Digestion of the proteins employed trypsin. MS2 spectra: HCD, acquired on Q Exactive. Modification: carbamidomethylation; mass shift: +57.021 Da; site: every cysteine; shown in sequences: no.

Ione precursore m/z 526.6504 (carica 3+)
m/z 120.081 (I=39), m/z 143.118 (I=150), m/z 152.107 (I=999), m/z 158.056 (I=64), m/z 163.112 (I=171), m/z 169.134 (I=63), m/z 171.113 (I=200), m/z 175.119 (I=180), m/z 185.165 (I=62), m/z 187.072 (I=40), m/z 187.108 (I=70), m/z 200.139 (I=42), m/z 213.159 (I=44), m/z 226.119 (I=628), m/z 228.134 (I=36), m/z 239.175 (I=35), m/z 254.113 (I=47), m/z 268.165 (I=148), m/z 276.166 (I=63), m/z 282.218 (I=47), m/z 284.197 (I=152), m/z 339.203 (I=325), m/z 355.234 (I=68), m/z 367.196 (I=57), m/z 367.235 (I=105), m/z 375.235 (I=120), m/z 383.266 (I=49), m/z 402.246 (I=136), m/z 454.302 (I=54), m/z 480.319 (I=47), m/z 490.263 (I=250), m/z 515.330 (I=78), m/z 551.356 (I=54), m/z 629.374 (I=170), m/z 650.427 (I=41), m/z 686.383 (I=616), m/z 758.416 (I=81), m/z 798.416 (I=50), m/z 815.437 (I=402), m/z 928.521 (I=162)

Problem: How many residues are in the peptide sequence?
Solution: A total of 14 residues.

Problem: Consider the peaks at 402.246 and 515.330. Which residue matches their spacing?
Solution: The gap is 113.084, which matches leucine or isoleucine (L/I), residue mass 113.084.

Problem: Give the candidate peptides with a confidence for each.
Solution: VALVAK[Crotonyl]IGENINIR (prob. 0.99)

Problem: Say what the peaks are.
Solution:
143.118,a2
171.113,b2
175.119,y1
284.197,b3
355.234,ALVA internal
367.235,VAK[Crotonyl] internal
383.266,b4
402.246,y3
454.302,b5
480.319,LVAK[Crotonyl] internal
515.330,y4
629.374,y5
650.427,b6
758.416,y6
798.416,y7-NH3
815.437,y7
928.521,y8